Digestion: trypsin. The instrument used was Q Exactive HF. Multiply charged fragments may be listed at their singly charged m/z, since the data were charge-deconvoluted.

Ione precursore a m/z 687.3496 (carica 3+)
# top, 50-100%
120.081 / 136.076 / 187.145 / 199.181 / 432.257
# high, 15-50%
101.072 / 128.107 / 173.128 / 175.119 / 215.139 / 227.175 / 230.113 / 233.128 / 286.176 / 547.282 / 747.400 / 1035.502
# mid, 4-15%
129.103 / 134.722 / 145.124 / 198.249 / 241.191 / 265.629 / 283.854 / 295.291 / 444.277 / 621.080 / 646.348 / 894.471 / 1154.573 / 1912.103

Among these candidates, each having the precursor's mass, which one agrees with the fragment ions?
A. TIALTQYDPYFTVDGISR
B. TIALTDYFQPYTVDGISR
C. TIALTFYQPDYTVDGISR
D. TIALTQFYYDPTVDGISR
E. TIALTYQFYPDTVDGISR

(A)

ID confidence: confident
Annotated peaks:
| m/z | ion |
|---|---|
| 101.072 | immonium Q |
| 120.081 | immonium F |
| 136.076 | immonium Y |
| 175.119 | y1 |
| 187.145 | a2 |
| 215.139 | b2 |
| 230.113 | int. TQ |
| 265.629 | y5-NH3^2 |
| 286.176 | b3 |
| 432.257 | y4 |
| 547.282 | y5 |
| 646.348 | y6 |
| 747.400 | y7 |
| 894.471 | y8 |
| 1154.573 | y10 |